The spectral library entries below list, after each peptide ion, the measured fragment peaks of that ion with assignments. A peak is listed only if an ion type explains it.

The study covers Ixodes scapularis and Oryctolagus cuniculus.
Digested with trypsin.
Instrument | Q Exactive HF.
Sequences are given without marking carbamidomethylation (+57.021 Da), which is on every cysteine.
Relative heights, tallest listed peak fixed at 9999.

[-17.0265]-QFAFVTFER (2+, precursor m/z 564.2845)
[120.082] 9999 F immonium
[175.120] 1031 y1
[231.115] 460 a2
[302.152] 472 a3
[304.164] 424 y2
[330.145] 876 b3
[449.220] 421 a4
[451.232] 854 y3
[477.217] 488 b4
[552.281] 3461 y4
[651.349] 2087 y5
ID confidence: 99%

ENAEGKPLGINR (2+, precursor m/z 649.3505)
[175.120] 1111 y1
[226.084] 1503 b2-H2O
[244.095] 572 b2
[289.165] 466 y2
[297.121] 1668 b3-H2O
[315.132] 502 b3
[420.224] 2416 b8^2
[459.268] 403 y4
[640.345] 1658 p-H2O^2
[669.408] 9999 y6
[797.503] 416 y7
[854.525] 2260 y8
[983.568] 458 y9
ID confidence: 99%